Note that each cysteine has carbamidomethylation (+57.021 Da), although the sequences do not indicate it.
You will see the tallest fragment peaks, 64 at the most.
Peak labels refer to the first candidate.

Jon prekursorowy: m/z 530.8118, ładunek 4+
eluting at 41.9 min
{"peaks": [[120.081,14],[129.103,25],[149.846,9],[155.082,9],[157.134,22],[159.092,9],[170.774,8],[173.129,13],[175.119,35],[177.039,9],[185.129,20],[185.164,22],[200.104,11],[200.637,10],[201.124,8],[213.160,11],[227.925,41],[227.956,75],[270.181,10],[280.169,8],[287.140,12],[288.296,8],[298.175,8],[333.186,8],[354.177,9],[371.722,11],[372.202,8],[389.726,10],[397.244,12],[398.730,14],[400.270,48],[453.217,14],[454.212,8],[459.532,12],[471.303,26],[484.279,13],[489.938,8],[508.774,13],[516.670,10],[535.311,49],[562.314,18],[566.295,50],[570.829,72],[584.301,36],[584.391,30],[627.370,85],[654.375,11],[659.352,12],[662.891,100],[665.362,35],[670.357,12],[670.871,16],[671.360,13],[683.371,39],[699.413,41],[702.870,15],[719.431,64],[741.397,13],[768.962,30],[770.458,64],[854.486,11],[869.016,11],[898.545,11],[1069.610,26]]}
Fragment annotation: 175.12 (y1 +R), 400.27 (y3 +PK), 200.64 (y3^2), 471.30 (y4 +A), 584.39 (y5 +L), 699.41 (y6 +D), 770.46 (y7 +A), 898.55 (y8 +K), 1069.61 (y10 +GN), 535.31 (y10^2), 570.83 (y11^2 +A), 627.37 (y12^2 +L), 662.89 (y13^2 +A), 719.43 (y14^2 +I), 768.96 (y15^2 +V), 869.02 (y17^2 +SI), 200.10 (b2 +QA), 287.14 (b3 +S), 584.30 (b6 +PSI), 683.37 (b7 +V), 562.31 (y11-NH3^2), 654.38 (y13-NH3^2), 453.22 (b5-H2O), 566.30 (b6-H2O), 665.36 (b7-H2O), 157.13 (int. IA-CO), 173.13 (int. SI-CO), 185.13 (int. IA), 185.16 (int. IV-CO), 201.12 (int. SI), 213.16 (int. IV), 298.18 (int. PSI), 397.24 (int. PSIV)
Interpretation: QASPSIVIALAGNKADLAPKR
Estimated confidence: near certain, 99%
Elemental formula: C93H162N28O28 | Theoretical neutral mass: 2119.2113 Da | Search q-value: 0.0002

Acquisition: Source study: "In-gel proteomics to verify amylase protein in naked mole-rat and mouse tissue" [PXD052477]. The study covers Mus musculus and Heterocephalus glaber. Sample conditions: extract: in-gel tryptic digest. The sample was digested using trypsin. How were the spectra acquired? On Orbitrap Exploris 480, using HCD.